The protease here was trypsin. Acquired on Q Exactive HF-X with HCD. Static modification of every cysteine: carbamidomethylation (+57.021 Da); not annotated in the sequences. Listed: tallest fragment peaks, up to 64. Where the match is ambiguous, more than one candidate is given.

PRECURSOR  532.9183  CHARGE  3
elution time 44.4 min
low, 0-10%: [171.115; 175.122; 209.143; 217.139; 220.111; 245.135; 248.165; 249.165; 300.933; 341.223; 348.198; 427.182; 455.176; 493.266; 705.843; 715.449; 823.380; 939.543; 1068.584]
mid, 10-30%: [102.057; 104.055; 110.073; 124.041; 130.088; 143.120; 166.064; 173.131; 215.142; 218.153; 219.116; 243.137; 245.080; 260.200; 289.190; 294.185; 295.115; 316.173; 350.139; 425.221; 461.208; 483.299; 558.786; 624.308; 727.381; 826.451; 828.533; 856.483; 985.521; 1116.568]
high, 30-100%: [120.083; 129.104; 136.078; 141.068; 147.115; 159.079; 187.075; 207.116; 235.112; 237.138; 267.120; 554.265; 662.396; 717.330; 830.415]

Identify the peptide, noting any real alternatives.
GEYMMEGHPSAIFK, 99%

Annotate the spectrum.
136.078: immonium Y, 662.396: y6, 120.083: immonium F, 159.079: a2, 147.115: y1, 129.104: y1-H2O, 187.075: b2, 558.786: y10++, 110.073: immonium H, 294.185: y2, 624.308: y11++, 130.088: y1-NH3, 102.057: immonium E, 856.483: y8, 104.055: immonium M, 985.521: y9, 1116.568: y10, 350.139: b3, 493.266: y9++, 455.176: internal MEGH, 705.843: y12++